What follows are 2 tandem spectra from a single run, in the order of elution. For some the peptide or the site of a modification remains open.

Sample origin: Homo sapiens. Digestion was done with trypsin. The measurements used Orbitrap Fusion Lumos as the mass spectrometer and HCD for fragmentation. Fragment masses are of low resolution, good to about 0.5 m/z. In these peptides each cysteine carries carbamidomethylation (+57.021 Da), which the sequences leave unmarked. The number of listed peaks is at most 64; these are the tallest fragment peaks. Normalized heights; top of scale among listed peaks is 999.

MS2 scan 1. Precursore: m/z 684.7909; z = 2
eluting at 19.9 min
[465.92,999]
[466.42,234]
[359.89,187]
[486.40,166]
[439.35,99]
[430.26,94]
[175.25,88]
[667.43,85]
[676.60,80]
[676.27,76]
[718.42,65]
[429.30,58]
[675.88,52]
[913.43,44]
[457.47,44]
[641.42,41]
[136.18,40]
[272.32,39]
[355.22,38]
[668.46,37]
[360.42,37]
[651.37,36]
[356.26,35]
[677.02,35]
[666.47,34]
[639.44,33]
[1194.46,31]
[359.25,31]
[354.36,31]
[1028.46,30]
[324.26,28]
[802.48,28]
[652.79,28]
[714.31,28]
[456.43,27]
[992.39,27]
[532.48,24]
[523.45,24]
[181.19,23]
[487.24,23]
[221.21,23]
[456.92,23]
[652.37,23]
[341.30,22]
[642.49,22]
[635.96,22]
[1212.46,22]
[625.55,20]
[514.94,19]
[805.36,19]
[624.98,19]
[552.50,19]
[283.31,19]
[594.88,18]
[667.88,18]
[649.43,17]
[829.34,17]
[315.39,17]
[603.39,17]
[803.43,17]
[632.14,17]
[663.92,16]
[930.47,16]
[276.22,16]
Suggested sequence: YCDPDSYHRR
Probability: 70%
Fragment annotation: 175.25: y1, 324.26: b2, 359.89: y5^2+, 439.35: b3, 465.92: y7^2+, 523.45: y8^2+, 651.37: b5, 675.88: precursor-H2O^2+, 718.42: y5, 1194.46: b9

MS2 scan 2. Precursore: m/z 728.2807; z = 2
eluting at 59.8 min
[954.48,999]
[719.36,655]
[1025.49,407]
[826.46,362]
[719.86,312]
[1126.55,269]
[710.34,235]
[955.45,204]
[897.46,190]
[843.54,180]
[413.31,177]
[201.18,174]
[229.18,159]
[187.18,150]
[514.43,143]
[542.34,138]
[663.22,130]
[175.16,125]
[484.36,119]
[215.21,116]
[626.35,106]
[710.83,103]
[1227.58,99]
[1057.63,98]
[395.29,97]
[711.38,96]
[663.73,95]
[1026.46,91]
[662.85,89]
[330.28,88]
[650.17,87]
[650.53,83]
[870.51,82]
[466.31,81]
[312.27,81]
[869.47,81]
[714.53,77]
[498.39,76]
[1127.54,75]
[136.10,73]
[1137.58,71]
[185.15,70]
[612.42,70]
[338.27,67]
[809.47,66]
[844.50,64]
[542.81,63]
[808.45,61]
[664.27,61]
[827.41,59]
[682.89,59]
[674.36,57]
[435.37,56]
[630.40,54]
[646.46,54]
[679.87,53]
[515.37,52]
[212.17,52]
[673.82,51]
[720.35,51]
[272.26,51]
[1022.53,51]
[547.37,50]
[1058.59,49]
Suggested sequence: no confident match